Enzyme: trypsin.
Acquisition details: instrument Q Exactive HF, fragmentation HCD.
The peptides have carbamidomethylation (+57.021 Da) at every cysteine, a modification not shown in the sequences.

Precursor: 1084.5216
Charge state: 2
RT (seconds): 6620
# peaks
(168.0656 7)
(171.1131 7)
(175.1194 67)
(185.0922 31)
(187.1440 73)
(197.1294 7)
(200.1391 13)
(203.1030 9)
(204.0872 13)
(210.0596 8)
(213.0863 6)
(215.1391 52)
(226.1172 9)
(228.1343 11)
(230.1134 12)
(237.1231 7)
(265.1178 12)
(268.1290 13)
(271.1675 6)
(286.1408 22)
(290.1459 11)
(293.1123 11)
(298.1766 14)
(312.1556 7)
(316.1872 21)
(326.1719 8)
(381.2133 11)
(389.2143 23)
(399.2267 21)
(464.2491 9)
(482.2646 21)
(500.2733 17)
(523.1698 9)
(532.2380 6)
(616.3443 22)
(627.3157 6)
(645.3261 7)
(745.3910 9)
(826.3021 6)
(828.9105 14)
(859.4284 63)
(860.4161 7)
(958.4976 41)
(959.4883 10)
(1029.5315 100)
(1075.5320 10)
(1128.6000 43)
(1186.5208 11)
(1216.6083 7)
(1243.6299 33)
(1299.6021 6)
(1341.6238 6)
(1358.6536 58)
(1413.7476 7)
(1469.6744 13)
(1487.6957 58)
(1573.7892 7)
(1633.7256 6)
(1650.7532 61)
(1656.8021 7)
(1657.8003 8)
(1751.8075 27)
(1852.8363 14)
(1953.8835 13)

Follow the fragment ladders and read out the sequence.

Precursor m/z 1084.5216 at 2+ works out to 2167.029 Da neutral mass.

Stepping through the y ions from the C-terminus, beginning from water plus a proton (19.018):
y1 175.1194: +156.1016 = R
y2 290.1459: +115.0265 = D
y3 389.2143: +99.0684 = V
y5 616.3443: +227.1300 = a gap (could be A + R, or L/I + N, or Q + V, in either order)
y6 745.3910: +129.0467 = E
y7 859.4284: +114.0374 = N
y8 958.4976: +99.0692 = V
y9 1029.5315: +71.0339 = A
y10 1128.6000: +99.0685 = V
y11 1243.6299: +115.0299 = D
y12 1358.6536: +115.0237 = D
y13 1487.6957: +129.0421 = E
y14 1650.7532: +163.0575 = Y
y15 1751.8075: +101.0543 = T
y16 1852.8363: +101.0288 = T
y17 1953.8835: +101.0472 = T
Whole peptide (MH+) minus the last y ion: 214.15 = a gap of unknown composition

Stepping through the b ions from the N-terminus, beginning from a proton (1.007):
b2 215.1391: +214.1318 = a gap (could be L/I + T, in either order)
b3 316.1872: +101.0481 = T

Putting the steps together: [214.1318]TTTYEDDVAVNE[227.1300]VDR. This is not a full sequence.

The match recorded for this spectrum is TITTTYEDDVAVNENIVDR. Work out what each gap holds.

Gap 214.1318 -> TI (214.132)
Gap 227.1300 -> NI (227.127)
Total: 2167.028 Da calculated, 2167.029 Da from the precursor.

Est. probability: 0.99
Matched peaks: y1 = 175.1194, y2 = 290.1459, y3 = 389.2143, y5 = 616.3443, y6 = 745.3910, y7 = 859.4284, y8 = 958.4976, y9 = 1029.5315, y10 = 1128.6000, y11 = 1243.6299, y12 = 1358.6536, y13 = 1487.6957, y14 = 1650.7532, y15 = 1751.8075, y16 = 1852.8363, y17 = 1953.8835, b2 = 215.1391, b3 = 316.1872, y12-17 = 1341.6238, y13-18 = 1469.6744, y14-17 = 1633.7256, b2-18 = 197.1294, b3-18 = 298.1766, b4-18 = 399.2267, b5-18 = 500.2733, a2 = 187.1440, int VA = 171.1131, int TT-18 = 185.0922, int NI-28 = 200.1391, int TT = 203.1030, int NI = 228.1343, int TY-28 = 237.1231, int TY = 265.1178, int DVA = 286.1408, int YE = 293.1123, int YEDD = 523.1698